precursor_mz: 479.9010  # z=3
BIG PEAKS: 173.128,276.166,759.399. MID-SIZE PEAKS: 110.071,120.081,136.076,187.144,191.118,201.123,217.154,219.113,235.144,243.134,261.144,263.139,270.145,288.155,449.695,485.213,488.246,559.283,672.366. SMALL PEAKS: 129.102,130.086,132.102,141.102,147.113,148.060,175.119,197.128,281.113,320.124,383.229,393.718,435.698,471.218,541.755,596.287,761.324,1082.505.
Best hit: RTDLC(+57.02)DHALHIS (tentative, 50%)
Neutral mass: 1436.681 Da
Fragment annotation: 235.144 [y_4++], 761.324 [b_6+], 449.695 [b_7++], 485.213 [b_8++], 1082.505 [b_9+], 541.755 [b_9++], 201.123 [y_2-H2O+], 110.071 [Imm-H]

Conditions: The sample was obtained from Bos taurus. The sample: material: rod outer segment membranes. The digest was prepared with trypsin. Fragment spectra were generated by HCD and measured on Orbitrap Exploris 480.